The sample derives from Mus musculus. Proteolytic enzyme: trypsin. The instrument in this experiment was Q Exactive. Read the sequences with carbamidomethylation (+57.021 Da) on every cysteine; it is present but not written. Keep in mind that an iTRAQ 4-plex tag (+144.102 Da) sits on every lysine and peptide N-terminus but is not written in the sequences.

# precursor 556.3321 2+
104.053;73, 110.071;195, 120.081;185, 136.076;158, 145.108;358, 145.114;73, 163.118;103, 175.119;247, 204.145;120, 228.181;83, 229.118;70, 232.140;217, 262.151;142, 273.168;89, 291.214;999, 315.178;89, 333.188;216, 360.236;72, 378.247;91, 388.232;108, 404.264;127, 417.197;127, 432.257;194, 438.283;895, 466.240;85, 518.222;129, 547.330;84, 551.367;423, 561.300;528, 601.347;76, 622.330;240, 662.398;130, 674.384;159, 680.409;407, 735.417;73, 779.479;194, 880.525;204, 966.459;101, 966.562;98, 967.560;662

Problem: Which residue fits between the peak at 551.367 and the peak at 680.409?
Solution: The interval measures 129.042 and matches glutamate (E), residue mass 129.043.

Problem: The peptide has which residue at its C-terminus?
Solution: K (lysine).

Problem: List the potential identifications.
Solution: STVEIFK (0.99)

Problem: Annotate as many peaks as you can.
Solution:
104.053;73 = ?, 110.071;195 = ?, 120.081;185 = F immonium, 136.076;158 = ?, 145.108;358 = tag ion, 145.114;73 = ?, 163.118;103 = ?, 175.119;247 = ?, 204.145;120 = a_1, 228.181;83 = ?, 229.118;70 = int. VE, 232.140;217 = b_1, 262.151;142 = ?, 273.168;89 = ?, 291.214;999 = y_1, 315.178;89 = b_2-H2O, 333.188;216 = b_2, 360.236;72 = ?, 378.247;91 = ?, 388.232;108 = ?, 404.264;127 = a_3, 417.197;127 = ?, 432.257;194 = b_3, 438.283;895 = y_2, 466.240;85 = ?, 518.222;129 = ?, 547.330;84 = parent-H2O^2, 551.367;423 = y_3, 561.300;528 = b_4, 601.347;76 = ?, 622.330;240 = ?, 662.398;130 = y_4-H2O, 674.384;159 = b_5, 680.409;407 = y_4, 735.417;73 = ?, 779.479;194 = y_5, 880.525;204 = y_6, 966.459;101 = ?, 966.562;98 = ?, 967.560;662 = ?

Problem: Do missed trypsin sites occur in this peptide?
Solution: There are none.

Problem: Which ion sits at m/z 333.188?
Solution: The ion b_2 gives the peak at m/z 333.188; it corresponds to the first 2 residues (ST), charge 1+.

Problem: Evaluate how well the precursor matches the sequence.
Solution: Referenced to the computed m/z of 556.3337, the error is -2.9 ppm.